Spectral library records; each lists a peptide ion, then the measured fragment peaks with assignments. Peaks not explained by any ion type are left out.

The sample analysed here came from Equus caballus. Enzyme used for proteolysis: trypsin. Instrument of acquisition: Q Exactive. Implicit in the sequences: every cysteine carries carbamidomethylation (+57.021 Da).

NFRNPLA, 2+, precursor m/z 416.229
> 112.09|2 <imm R-NH3>
> 120.08|13 <imm F>
> 183.15|7 <int. PL-CO>
> 211.14|2 <int. PL>
> 234.12|10 <a2>
> 258.12|1 <b4-NH3²⁺>
> 262.12|2 <b2>
> 266.64|6 <b4²⁺>
> 300.19|1 <y3>
> 306.65|9 <b5-NH3²⁺>
> 315.16|3 <b5²⁺>
> 390.23|2 <a3>
> 401.19|3 <b3-NH3>
> 418.22|14 <b3>
> 504.27|12 <a4>
> 515.24|18 <b4-NH3>
> 532.26|100 <b4>
> 570.34|5 <y5>
> 612.29|3 <b5-NH3>
> 717.41|2 <y6>
P(correct): 95%

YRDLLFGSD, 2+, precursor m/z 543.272
> 112.09|5 <imm R-NH3>
> 116.03|6 <y1-H2O>
> 120.08|100 <imm F>
> 134.05|44 <y1>
> 136.08|31 <imm Y>
> 203.07|17 <y2-H2O>
> 221.08|38 <y2>
> 260.09|32 <y3-H2O>
> 303.15|10 <b2-NH3>
> 320.17|6 <b2>
> 418.17|9 <b3-NH3>
> 435.20|23 <b3>
> 520.29|11 <a4>
> 548.28|21 <b4>
> 633.37|26 <a5>
> 661.37|36 <b5>
> 780.44|26 <a6>
> 808.44|12 <b6>
> 837.46|8 <a7>
> 865.46|19 <b7>
P(correct): 99%